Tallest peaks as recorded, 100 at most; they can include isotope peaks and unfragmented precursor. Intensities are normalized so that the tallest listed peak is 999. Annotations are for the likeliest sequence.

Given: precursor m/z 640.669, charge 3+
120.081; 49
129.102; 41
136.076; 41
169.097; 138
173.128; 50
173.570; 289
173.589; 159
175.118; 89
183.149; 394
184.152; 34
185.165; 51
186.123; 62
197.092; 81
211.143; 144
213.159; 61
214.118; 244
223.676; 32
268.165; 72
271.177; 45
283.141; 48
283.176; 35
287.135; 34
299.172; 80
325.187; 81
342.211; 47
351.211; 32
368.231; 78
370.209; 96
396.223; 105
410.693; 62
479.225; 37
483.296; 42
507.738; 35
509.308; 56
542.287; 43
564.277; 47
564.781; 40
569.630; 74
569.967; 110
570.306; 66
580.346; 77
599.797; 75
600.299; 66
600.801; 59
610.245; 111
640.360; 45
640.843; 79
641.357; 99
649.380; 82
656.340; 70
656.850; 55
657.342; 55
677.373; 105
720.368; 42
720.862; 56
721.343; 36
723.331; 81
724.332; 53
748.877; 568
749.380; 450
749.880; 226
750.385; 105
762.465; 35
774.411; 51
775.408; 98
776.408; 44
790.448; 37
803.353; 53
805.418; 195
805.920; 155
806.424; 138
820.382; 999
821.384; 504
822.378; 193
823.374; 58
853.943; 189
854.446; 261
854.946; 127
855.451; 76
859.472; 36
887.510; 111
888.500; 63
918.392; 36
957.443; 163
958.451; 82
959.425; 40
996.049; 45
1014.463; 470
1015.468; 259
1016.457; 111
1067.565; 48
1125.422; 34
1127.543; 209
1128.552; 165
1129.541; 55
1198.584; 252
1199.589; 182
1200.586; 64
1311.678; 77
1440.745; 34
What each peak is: 175.118 is y_1, 610.245 is y_6, 723.331 is y_7, 820.382 is y_8, 410.693 is y_8^2+, 957.443 is y_9, 479.225 is y_9^2+, 1014.463 is y_10, 507.738 is y_10^2+, 1127.543 is y_11, 564.277 is y_11^2+, 1198.584 is y_12, 599.797 is y_12^2+, 1311.678 is y_13, 656.340 is y_13^2+, 720.368 is y_15^2+, 748.877 is y_16^2+, 805.418 is y_17^2+, 853.943 is y_18^2+, 569.630 is y_18^3+, 214.118 is b_2, 803.353 is y_8-17, 197.092 is b_2-17, 186.123 is a_2, 283.176 is a_3, 183.149 is internal PL-28, 211.143 is internal PL, 268.165 is internal PLG, 299.172 is internal LGGA, 325.187 is internal NPL, 396.223 is internal PLGGA, 509.308 is internal PLGGAI, 184.152 is internal PL-28 isotope, 564.781 is y_11^2+ isotope, 569.967 is y_18^3+ isotope, 570.306 is y_18^3+ 2nd isotope, 600.299 is y_12^2+ isotope, 600.801 is y_12^2+ 2nd isotope, 724.332 is y_7 isotope, 749.380 is y_16^2+ isotope, 749.880 is y_16^2+ 2nd isotope, 750.385 is y_16^2+ 3rd isotope, 805.920 is y_17^2+ isotope, 806.424 is y_17^2+ 2nd isotope, 821.384 is y_8 isotope, 854.446 is y_18^2+ isotope, 854.946 is y_18^2+ 2nd isotope, 855.451 is y_18^2+ 3rd isotope, 958.451 is y_9 isotope, 1015.468 is y_10 isotope, 1128.552 is y_11 isotope, 1199.589 is y_12 isotope, 1200.586 is y_12 2nd isotope
Top candidate: VNPLGGAIALGHPLGC[Methylthio]TGAR
Match confidence: 99%
Mods: methylthio (MMTS) blocking on C16
Elemental formula: C82H138N26O23S2
Calculated monoisotopic mass: 1918.9870 Da
Bonds covered: 13 of 19
Measured neutral mass: 1918.985 Da
Residues whose order the peaks leave open: V1-N2, G6-A7, G15-A19

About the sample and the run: The material is from Mus musculus. Recorded for this sample: material: lacrimal gland; strain: BALB/c; health: healthy control; time: 38 weeks of age; extract: urea lysate, S-Trap tryptic digest. Digest: trypsin. Peptides were fragmented with HCD and the spectra were recorded on Orbitrap Fusion ETD.